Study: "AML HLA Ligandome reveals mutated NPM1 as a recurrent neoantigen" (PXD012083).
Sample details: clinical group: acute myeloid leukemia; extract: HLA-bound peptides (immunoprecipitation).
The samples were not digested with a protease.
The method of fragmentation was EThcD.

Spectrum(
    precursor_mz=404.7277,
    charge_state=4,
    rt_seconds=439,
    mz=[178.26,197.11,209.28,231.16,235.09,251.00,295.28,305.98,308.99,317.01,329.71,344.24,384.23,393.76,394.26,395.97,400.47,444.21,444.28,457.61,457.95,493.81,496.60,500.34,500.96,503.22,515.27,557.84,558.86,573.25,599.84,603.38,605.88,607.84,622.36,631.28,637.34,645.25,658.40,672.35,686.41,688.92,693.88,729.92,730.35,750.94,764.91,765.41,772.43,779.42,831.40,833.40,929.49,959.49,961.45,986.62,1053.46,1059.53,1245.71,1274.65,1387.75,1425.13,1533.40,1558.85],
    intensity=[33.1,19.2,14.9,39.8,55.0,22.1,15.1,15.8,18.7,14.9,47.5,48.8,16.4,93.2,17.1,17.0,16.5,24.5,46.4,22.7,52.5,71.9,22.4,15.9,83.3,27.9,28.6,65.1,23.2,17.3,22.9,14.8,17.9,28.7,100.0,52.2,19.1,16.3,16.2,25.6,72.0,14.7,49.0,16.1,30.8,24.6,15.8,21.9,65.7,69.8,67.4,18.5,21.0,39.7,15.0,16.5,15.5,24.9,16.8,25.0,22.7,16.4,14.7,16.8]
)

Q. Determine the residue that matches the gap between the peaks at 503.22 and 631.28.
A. The step is 128.06; glutamine (Q) has residue mass 128.06 and matches it.

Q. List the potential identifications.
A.
* GRLRGTKTVQEKEN | 99%

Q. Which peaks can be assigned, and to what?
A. 1558.85 is y13, 503.22 is z4, 631.28 is z5 +Q, 730.35 is z6 +V, 831.40 is z7 +T, 959.49 is z8 +K, 637.34 is z11++ +RGT, 693.88 is z12++ +L, 231.16 is c2 +GR, 344.24 is c3 +L, 500.34 is c4 +R, 658.40 is c6 +GT, 329.71 is c6++, 393.76 is c7++ +K, 444.28 is c8++ +T, 986.62 is c9 +V, 493.81 is c9++, 557.84 is c10++ +Q, 622.36 is c11++ +E, 686.41 is c12++ +K, 457.95 is c12+++, 750.94 is c13++ +E, 500.96 is c13+++, 1059.53 is y9-NH3, 1387.75 is z12+H, 197.11 is b2-NH3, 400.47 is parent-NH3++++